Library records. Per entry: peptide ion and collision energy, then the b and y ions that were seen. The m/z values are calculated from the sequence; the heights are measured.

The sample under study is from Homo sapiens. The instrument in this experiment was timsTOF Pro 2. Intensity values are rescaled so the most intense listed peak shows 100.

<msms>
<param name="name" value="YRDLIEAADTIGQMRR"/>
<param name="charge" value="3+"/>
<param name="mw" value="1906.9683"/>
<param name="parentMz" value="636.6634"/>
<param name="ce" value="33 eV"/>
<mz>331.187 380.716 431.227 431.240 435.199 624.312 631.325 647.341 661.367 680.854 737.396 790.409 794.909 861.446 867.436 932.484 976.499 1047.510 1047.536</mz>
<intensity>66 60 100 75 49 77 95 40 85 26 73 44 61 35 50 32 9 36 17</intensity>
<ion>"b5^2+" "y6^2+" "b7^2+" "y7^2+" "b3" "y11^2+" "b11^2+" "y5" "b5" "y12^2+" "y13^2+" "b6" "y14^2+" "b7" "b15^2+" "b8" "y8" "b9" "y9"</ion>
</msms>

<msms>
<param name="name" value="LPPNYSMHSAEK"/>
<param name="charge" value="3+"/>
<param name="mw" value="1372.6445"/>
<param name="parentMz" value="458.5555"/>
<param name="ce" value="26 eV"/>
<mz>351.666 434.225 533.735 571.283 582.261 630.788 702.324 789.356 952.419 1066.462 1163.515</mz>
<intensity>96 100 42 50 83 51 57 35 45 37 27</intensity>
<ion>"y6^2+" "y4" "y9^2+" "y5" "y10^2+" "y11^2+" "y6" "y7" "y8" "y9" "y10"</ion>
</msms>

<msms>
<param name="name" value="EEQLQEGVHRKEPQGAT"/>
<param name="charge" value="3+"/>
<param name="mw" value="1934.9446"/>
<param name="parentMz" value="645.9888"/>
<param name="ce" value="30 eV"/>
<mz>259.092 376.183 387.151 443.741 473.235 500.235 512.270 561.804 590.315 602.278 628.294 654.836 718.866 730.373 775.408 780.892 839.437 844.921 873.432 886.474 903.958 908.950 1023.533 1050.485 1122.601 1179.623</mz>
<intensity>25 16 19 17 8 11 14 15 92 3 14 100 77 7 100 26 57 22 19 4 18 15 10 9 4 7</intensity>
<ion>"b2" "y4" "b3" "y8^2+" "y5" "b4" "y9^2+" "y10^2+" "y11^2+" "y6" "b5" "y12^2+" "y13^2+" "y7" "y14^2+" "b13^2+" "y15^2+" "b14^2+" "b15^2+" "y8" "y16^2+" "b16^2+" "y9" "b9" "y10" "y11"</ion>
</msms>

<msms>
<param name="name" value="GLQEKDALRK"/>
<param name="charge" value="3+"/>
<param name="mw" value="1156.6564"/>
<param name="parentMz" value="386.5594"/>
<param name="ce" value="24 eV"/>
<mz>365.732 416.298 428.214 430.253 487.335 550.825 602.362 730.457 859.500</mz>
<intensity>21 100 16 29 35 21 63 53 14</intensity>
<ion>"y6^2+" "y3" "b4" "y7^2+" "y4" "y9^2+" "y5" "y6" "y7"</ion>
</msms>

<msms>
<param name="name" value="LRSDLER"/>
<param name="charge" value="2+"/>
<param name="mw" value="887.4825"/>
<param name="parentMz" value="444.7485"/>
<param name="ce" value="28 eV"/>
<mz>270.192 357.224 417.246 472.251 532.273 585.336 619.305 714.378 775.406</mz>
<intensity>5 27 40 100 12 45 64 31 2</intensity>
<ion>"b2" "b3" "y3" "b4" "y4" "b5" "y5" "b6" "y6"</ion>
</msms>

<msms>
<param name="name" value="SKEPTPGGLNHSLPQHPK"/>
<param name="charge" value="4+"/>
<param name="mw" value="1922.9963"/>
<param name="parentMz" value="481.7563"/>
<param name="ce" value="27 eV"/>
<mz>244.166 442.230 472.259 543.277 606.336 614.333 642.844 691.370 806.452</mz>
<intensity>56 51 8 49 92 72 100 55 51</intensity>
<ion>"y2" "b4" "y8^2+" "b5" "y5" "y11^2+" "y12^2+" "y13^2+" "y7"</ion>
</msms>

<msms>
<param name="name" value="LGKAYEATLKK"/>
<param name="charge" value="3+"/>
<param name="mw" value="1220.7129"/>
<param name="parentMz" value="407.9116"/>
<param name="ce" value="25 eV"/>
<mz>275.208 489.340 533.308 554.822 560.377 689.419 852.483 923.520</mz>
<intensity>100 6 68 54 37 49 31 66</intensity>
<ion>"y2" "y4" "b5" "y10^2+" "y5" "y6" "y7" "y8"</ion>
</msms>

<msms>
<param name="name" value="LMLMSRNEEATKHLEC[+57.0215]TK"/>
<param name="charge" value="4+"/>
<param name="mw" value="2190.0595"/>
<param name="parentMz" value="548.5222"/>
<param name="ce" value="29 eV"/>
<mz>245.132 358.216 394.192 408.191 489.256 537.234 544.282 588.281 608.803 650.318 787.377 915.472 917.433 973.975 975.475 1016.519 1039.495 1087.556 1345.642</mz>
<intensity>43 37 55 28 44 20 47 19 100 87 21 22 40 49 10 23 30 24 10</intensity>
<ion>"b2" "b3" "y6^2+" "y3" "b4" "y4" "y9^2+" "b10^2+" "y10^2+" "y5" "y6" "y7" "y15^2+" "y16^2+" "b8" "y8" "y17^2+" "y9" "y11"</ion>
</msms>

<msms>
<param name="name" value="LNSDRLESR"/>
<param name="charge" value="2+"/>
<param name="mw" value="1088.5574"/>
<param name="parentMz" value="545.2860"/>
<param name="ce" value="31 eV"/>
<mz>262.151 315.166 391.194 504.278 586.294 660.379 775.406 828.421 862.438 915.453</mz>
<intensity>97 53 19 41 90 49 8 100 24 41</intensity>
<ion>"y2" "b3" "y3" "y4" "b5" "y5" "y6" "b7" "y7" "b8"</ion>
</msms>

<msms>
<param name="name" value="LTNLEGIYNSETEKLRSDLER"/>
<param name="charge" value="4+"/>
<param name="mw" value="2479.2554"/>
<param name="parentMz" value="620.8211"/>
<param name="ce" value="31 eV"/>
<mz>329.182 417.246 508.796 532.273 623.841 688.362 731.878 741.414 775.406 788.900 870.432 926.974 955.484 1020.006 1133.569</mz>
<intensity>40 36 38 34 100 41 27 46 27 36 40 26 30 32 32</intensity>
<ion>"b3" "y3" "y8^2+" "y4" "y10^2+" "y11^2+" "y12^2+" "b7" "y6" "y13^2+" "y14^2+" "y15^2+" "y16^2+" "y17^2+" "y19^2+"</ion>
</msms>